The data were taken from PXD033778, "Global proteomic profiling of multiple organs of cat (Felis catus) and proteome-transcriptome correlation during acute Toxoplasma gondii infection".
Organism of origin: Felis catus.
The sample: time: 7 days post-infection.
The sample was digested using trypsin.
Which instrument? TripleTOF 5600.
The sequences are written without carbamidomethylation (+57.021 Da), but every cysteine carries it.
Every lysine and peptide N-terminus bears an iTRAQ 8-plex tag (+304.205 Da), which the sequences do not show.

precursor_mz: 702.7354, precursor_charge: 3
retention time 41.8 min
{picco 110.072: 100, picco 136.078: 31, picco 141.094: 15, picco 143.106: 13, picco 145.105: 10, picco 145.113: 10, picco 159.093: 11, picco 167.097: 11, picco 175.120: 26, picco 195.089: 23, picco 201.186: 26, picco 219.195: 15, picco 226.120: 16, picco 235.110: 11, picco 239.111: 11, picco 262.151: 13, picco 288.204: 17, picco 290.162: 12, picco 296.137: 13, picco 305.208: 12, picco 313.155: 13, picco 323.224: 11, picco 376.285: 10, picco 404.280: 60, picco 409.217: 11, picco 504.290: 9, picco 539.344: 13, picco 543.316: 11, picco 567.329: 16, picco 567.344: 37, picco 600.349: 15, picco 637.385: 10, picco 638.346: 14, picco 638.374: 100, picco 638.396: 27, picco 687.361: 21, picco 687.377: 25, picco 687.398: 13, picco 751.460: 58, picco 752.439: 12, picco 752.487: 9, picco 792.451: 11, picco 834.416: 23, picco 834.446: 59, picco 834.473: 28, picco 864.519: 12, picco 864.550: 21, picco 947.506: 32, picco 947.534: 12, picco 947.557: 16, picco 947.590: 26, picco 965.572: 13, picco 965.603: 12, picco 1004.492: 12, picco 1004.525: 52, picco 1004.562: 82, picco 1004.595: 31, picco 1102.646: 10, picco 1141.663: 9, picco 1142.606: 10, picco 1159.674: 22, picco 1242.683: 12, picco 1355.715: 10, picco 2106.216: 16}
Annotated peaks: 175.120: y1, 262.151: y2, 543.316: y5, 600.349: y6, 687.377: y7, 834.446: y8, 947.534: y9, 1004.562: y10, 1242.683: y12, 404.280: b1, 567.344: b2, 638.374: b3, 751.460: b4, 864.550: b5, 965.603: b6, 1102.646: b7, 1159.674: b8, 409.217: y8-NH3²⁺, 947.590: b6-H2O, 1141.663: b8-H2O, 376.285: a1, 539.344: a2, 195.089: internal HG, 226.120: internal GPA, 296.137: internal THG, 110.072: imm H, 136.078: imm Y
Best candidate: VYAILTHGIFSGPAISR (prob. 0.99)
Modified residues: only the fixed ones | Elemental formula: C91[13C]7H156N25[15N]O25 | Precursor mass error: -4.6 ppm | Bond coverage: 14 of 16 | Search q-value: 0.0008 | Observed mass: 2105.184 Da